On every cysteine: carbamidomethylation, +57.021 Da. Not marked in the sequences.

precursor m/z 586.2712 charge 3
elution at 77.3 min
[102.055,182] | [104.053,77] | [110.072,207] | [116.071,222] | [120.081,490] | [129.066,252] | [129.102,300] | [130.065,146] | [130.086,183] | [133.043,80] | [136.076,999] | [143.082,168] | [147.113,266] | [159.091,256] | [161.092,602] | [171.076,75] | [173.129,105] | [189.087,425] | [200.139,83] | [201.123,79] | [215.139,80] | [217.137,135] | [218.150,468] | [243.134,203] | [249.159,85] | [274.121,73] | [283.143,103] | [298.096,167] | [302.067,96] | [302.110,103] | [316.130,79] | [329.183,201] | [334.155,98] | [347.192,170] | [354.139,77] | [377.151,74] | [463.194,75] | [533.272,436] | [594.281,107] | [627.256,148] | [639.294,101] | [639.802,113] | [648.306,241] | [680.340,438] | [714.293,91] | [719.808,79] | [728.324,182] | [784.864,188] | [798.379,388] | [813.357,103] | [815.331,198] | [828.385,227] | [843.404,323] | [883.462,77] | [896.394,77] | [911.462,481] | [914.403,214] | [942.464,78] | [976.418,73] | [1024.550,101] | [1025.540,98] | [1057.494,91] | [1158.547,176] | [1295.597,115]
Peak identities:
m/z 147.11: y1 +K
m/z 218.15: y2 +A
m/z 347.19: y3 +E
m/z 533.27: y4 +W
m/z 680.34: y5 +F
m/z 843.40: y6 +Y
m/z 942.46: y7 +V
m/z 1057.49: y8 +D
m/z 1158.55: y9 +T
m/z 1295.60: y10 +H
m/z 648.31: y10++
m/z 728.32: y11++ +C
m/z 784.86: y12++ +L
m/z 828.39: y13++ +S
m/z 189.09: b2 +TS
m/z 815.33: b7
m/z 914.40: b8 +V
m/z 129.10: y1-H2O
m/z 130.09: y1-NH3
m/z 200.14: y2-H2O
m/z 201.12: y2-NH3
m/z 329.18: y3-H2O
m/z 639.29: y10-H2O++
m/z 719.81: y11-NH3++
m/z 171.08: b2-H2O
m/z 896.39: b8-H2O
m/z 161.09: a2
m/z 274.12: internal LC
m/z 298.10: internal CH
m/z 316.13: internal WE
m/z 334.16: internal FW
m/z 354.14: internal HTD
m/z 463.19: internal FWE
m/z 102.06: E immonium
m/z 110.07: H immonium
m/z 120.08: F immonium
m/z 133.04: C(cam) immonium
m/z 136.08: Y immonium
m/z 159.09: W immonium
m/z 639.80: y10-H2O++ M+1
Call: TSLCHTDVYFWEAK
Match probability: 99%
Other contenders: none close
Modifications: only the fixed ones | Calculated mass: 1755.7927 Da | Precursor mass error: -0.5 ppm | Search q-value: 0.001 | Measured neutral mass: 1755.792 Da | Cleavage: one end was not made by the enzyme

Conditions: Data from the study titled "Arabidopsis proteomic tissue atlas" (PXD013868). Sample species: Arabidopsis thaliana. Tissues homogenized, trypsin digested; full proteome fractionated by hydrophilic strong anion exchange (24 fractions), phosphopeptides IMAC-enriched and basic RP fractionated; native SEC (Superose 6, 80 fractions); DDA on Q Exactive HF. Sample conditions: strain: Columbia-0; genotype: wild type. The enzyme used for digestion was trypsin. Setup: Q Exactive HF, HCD.